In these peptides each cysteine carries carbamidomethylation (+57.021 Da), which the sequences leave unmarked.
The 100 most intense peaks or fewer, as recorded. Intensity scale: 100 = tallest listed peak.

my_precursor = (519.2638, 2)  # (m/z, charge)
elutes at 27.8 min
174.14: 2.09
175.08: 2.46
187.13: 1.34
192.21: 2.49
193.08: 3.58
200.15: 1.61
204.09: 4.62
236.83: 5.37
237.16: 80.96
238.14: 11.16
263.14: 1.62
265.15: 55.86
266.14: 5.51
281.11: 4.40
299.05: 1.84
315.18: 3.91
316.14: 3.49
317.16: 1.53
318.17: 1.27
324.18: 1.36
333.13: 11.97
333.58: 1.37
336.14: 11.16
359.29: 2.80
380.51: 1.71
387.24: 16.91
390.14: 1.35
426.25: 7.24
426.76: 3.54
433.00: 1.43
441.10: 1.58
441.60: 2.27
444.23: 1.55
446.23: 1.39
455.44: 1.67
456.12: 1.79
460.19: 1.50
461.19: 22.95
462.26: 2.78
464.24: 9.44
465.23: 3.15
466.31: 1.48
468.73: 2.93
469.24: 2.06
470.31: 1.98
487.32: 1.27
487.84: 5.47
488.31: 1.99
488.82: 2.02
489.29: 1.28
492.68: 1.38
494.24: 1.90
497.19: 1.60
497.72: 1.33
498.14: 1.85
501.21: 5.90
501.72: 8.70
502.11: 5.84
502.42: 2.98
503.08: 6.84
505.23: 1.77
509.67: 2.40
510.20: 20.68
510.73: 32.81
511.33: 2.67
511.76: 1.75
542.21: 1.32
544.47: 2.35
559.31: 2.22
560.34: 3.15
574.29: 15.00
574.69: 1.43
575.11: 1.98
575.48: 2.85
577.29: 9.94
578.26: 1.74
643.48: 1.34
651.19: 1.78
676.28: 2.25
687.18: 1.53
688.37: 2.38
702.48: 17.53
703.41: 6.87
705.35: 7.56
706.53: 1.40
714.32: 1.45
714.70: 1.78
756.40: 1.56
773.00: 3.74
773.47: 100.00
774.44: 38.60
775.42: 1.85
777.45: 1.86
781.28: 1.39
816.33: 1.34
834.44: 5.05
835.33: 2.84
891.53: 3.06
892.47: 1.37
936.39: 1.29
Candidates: {"TYAQIQEGK": "99%"}
Mods: none
Formula: C45H72N12O16
Calculated monoisotopic mass: 1036.5189 Da
Precursor mass error: -5.7 ppm
Cleavages seen: 8 of 8
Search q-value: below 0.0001
Protein's organism: Prymnesium parvum
Precursor neutral mass: 1036.513 Da
Order not fixed by the main ion series: none
Fragment ions: 204.09 y2, 237.16 a2, 265.15 b2, 315.18 y3-H2O, 333.13 y3, 336.14 b3, 387.24 y7^2, 461.19 y4, 462.26 y4 M+1, 464.24 b4, 465.23 b4 M+1, 468.73 y8^2, 510.73 precursor-H2O^2, 559.31 b5-H2O, 560.34 b5-NH3, 574.29 y5, 577.29 b5, 578.26 b5 M+1, 688.37 b6-NH3, 702.48 y6, 703.41 y6 M+1, 705.35 b6, 706.53 b6 M+1, 773.47 y7, 774.44 y7 M+1, 834.44 b7, 835.33 b7 M+1, 891.53 b8, 892.47 b8 M+1

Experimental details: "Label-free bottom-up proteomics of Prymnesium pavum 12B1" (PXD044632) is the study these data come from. Sample origin: Prymnesium parvum. The sample: strain: 12B1; material: lyophilized cell pellet; extract: tryptic peptides (urea/SDS lysate). Cleaved with trypsin. These are CID spectra acquired on Orbitrap Fusion. The fragment scans are low resolution (about ±0.5 m/z).